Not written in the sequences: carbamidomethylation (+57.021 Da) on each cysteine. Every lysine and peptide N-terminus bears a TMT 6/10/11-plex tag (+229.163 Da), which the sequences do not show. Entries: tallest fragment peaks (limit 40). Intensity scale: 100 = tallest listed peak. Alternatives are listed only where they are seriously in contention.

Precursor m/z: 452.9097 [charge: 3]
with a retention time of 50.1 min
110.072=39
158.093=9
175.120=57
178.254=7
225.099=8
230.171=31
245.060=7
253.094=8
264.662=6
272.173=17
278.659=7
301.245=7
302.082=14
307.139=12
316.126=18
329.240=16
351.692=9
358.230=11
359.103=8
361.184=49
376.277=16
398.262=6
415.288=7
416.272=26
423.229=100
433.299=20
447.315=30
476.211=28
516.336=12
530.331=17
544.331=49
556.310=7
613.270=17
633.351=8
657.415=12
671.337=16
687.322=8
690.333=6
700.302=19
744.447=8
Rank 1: VSQLSHDGER
P(correct): 99%
Precursor mass error: +5.6 ppm | Bond coverage: 8 of 9 | Source protein: Non-specific serine/threonine protein kinase (Dhaf_2499, B8FUB3) | Neutral mass: 1355.707 Da | Order not shown by the fragments: G8-E9
Fragment ions: 110.07 -> imm H | 158.09 -> y1-NH3 | 175.12 -> y1 | 225.10 -> internal SH | 230.17 -> whole tag | 253.09 -> internal HD | 301.25 -> a1 | 307.14 -> y5^2 | 329.24 -> b1 | 361.18 -> y3 | 398.26 -> b2-H2O | 416.27 -> b2 | 476.21 -> y4 | 516.34 -> a3 | 544.33 -> b3 | 613.27 -> y5 | 657.42 -> b4 | 700.30 -> y6 | 744.45 -> b5

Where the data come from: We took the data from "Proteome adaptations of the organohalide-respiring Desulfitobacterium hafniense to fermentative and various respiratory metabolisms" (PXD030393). The sample was obtained from Desulfitobacterium hafniense DCB-2. The sample: strain: DCB-2; material: cells; extract: OFF-Gel peptide fraction; fraction: 05. The peptides result from digestion with trypsin. MS instrument: Orbitrap Fusion Lumos | fragmentation: HCD.